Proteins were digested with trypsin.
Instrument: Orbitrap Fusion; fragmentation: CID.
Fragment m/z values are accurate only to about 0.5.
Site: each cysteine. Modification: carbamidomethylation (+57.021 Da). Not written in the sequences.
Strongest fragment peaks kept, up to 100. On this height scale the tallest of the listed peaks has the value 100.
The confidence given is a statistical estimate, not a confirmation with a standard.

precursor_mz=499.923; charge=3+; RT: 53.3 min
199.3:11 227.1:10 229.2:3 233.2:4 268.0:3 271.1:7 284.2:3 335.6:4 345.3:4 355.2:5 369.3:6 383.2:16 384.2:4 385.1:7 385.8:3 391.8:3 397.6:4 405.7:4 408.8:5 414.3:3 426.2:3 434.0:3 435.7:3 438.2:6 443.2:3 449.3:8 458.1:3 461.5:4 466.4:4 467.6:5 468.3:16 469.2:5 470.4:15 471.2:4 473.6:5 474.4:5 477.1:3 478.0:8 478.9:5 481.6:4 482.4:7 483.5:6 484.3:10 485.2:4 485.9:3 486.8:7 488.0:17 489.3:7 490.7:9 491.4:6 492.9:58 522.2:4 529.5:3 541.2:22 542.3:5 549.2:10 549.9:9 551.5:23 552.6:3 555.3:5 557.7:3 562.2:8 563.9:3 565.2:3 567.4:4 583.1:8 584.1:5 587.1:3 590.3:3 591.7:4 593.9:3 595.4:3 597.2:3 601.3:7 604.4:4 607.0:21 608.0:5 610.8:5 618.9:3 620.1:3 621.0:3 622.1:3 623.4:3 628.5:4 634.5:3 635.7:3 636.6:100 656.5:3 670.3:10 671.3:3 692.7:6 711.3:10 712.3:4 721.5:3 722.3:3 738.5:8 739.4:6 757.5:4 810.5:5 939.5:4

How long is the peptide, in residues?
Number of residues: 13.

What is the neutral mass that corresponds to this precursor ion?
1496.747 Da, found by subtracting 1.00728 from the m/z and multiplying the difference by 3.

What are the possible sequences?
1) EGVDLSKVEWQAH (0.99)

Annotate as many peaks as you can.
227.1 y(2); 355.2 y(3); 541.2 y(4); 670.3 y(5); 492.9 y(8)²⁺; 549.2 y(9)²⁺; 607.0 y(10)²⁺; 601.3 b(6); 636.6 b(11)²⁺; 383.2 b(4)-H2O; 711.3 b(7)-H2O; 470.4 b(9)-H2O²⁺; 384.2 b(4)-H2O M+1; 542.3 y(4) M+1; 671.3 y(5) M+1; 712.3 b(7)-H2O M+1

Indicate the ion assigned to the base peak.
The peak at m/z 636.6 belongs to b(11)²⁺, i.e. the first 11 residues (EGVDLSKVEWQ), charge 2+.